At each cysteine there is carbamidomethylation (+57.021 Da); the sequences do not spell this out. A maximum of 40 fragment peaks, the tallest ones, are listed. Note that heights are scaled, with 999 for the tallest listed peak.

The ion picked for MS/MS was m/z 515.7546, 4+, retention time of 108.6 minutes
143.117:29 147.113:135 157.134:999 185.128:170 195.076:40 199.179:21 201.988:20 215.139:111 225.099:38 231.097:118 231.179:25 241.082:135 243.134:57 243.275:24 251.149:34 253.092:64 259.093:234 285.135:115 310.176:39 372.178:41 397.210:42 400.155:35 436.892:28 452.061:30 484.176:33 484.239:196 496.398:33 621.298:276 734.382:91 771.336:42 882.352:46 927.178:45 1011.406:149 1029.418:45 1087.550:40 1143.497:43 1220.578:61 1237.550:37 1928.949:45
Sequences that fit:
* AIEEIFHDEELLHSSYK: very strong, 99%
Modifications: none
Formula: C93H138N22O31
Calculated monoisotopic mass: 2058.9898 Da
Precursor mass error: -0.3 ppm
Matched intensity: 80%
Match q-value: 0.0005
From protein: Phosphoglucosamine mutase (glmM, P25177)
Residues the ladder does not order: A1-I2, E3-H7, D8-L11
Annotation:
mz,ion
147.113,y1
310.176,y2
397.210,y3
484.239,y4
621.298,y5
734.382,y6
1220.578,y10
185.128,b2
1087.550,y9-H2O
157.134,a2
215.139,internal-IE-CO
225.099,internal-HS
231.097,internal-EE-CO
241.082,internal-EE-H2O
243.134,internal-IE
251.149,internal-LH
253.092,internal-HD
259.093,internal-EE
285.135,internal-FH
372.178,internal-IEE

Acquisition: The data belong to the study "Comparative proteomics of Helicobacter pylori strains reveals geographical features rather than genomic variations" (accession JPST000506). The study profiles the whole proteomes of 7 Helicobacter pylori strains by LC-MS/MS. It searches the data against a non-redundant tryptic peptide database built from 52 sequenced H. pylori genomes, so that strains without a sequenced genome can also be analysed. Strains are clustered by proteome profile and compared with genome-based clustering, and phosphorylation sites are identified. Sample conditions: organism: Helicobacter pylori. Protein digestion was performed with trypsin.